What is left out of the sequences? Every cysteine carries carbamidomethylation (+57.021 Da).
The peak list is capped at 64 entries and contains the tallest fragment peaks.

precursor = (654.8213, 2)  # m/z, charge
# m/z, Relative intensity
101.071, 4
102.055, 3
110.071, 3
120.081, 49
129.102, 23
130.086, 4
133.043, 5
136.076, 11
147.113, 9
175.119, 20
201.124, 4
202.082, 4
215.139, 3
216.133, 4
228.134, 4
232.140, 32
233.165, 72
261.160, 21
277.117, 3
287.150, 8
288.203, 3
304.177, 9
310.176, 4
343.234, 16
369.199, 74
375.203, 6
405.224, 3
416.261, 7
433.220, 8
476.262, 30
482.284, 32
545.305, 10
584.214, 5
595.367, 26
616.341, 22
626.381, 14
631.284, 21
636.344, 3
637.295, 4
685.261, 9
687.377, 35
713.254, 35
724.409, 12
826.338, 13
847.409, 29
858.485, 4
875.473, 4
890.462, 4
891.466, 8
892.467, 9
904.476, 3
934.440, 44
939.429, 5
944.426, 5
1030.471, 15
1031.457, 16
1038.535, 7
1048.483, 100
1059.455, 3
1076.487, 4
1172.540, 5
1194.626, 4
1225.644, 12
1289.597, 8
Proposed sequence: FINSCAAEQIR
ID confidence: very high
Not ruled out: n/a
Elemental formula: C55H89N17O18S
Calculated monoisotopic mass: 1307.6292 Da
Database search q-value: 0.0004
Peak assignments:
* 1048.48 = y9
* 233.17 = a2
* 120.08 = immonium F
* 934.44 = y8
* 687.38 = y6
* 847.41 = y7
* 616.34 = y5
* 261.16 = b2
* 175.12 = y1
* 1031.46 = y9-NH3
* 1030.47 = y9-H2O
* 545.31 = y4
* 416.26 = y3
* 375.20 = b3
* 133.04 = immonium C(cam)
* 202.08 = NS internal
* 101.07 = immonium Q
* 228.13 = IN internal
* 288.20 = y2
* 102.06 = immonium E

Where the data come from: The analysed material came from Nicotiana benthamiana. Conditions of this sample: material: leaf nuclear fractions and isolated Cajal bodies; extract: fluorescence-activated sorted nuclei and particles, crosslink reversed; method: label-free, Orbitrap Exploris 480, top20 HCD; pooled peak list. The protease used was trypsin. Processing: isotope clusters collapsed and converted to charge 1; other peaks left as measured.